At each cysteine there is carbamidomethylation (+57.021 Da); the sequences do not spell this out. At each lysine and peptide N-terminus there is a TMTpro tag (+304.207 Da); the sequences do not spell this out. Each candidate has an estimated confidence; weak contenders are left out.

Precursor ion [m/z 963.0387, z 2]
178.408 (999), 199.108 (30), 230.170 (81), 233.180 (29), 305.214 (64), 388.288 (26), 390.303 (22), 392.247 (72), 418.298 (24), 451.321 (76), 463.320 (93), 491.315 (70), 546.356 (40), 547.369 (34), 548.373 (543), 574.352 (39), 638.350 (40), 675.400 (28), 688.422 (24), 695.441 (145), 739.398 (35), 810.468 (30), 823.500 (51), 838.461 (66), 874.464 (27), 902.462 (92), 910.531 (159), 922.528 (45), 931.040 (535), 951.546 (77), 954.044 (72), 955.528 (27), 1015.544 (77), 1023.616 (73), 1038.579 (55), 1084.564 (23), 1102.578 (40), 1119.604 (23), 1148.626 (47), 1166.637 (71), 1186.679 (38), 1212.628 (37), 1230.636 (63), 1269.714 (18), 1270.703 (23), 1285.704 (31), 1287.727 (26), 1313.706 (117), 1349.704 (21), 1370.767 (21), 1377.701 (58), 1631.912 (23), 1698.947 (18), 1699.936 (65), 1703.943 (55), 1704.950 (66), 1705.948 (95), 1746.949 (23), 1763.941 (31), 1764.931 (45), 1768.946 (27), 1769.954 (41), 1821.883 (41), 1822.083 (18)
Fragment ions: 451.321 y1 +K; 548.373 y2 +P; 695.441 y3 +F; 823.500 y4 +Q; 910.531 y5 +S; 1023.616 y6 +L; 1186.679 y7 +Y; 1287.727 y8 +T; 392.247 b1 +S; 491.315 b2 +V; 638.350 b3 +M[Oxidation]; 739.398 b4 +T; 902.462 b5 +Y; 1015.544 b6 +L; 1102.578 b7 +S; 1230.636 b8 +Q; 1377.701 b9 +F; 1269.714 y8-H2O; 1270.703 y8-NH3; 1370.767 y9-CH4SO; 574.352 b3-CH4SO; 675.400 b4-CH4SO; 838.461 b5-CH4SO; 951.546 b6-CH4SO; 1038.579 b7-CH4SO; 1084.564 b7-H2O; 1166.637 b8-CH4SO; 1212.628 b8-H2O; 1313.706 b9-CH4SO; 463.320 a2; 874.464 a5; 1349.704 a9; 931.040 precursor-CH4SO++; 305.214 whole tag
Rank 1: SVM[Oxidation]TYLSQFPK
Posterior probability: 0.99
Modifications: oxidation on M3
Calculated monoisotopic mass: 1924.0625 Da
Precursor error: +0.2 ppm
Explained intensity: 58%
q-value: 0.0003
Measured neutral mass: 1924.063 Da

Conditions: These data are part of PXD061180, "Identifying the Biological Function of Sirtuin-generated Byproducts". The sample was prepared from Homo sapiens. Experimental condition: strain: HCT116; material: cell lysate; extract: soluble fraction after 48-58 °C heat gradient; multiplexed treatments: water control, O-acetyl-ADP-ribose, ADP-ribose, nicotinamide, NAD, AMP (1 mM each). Enzyme used for proteolysis: trypsin. Setup: Orbitrap Fusion Lumos, HCD.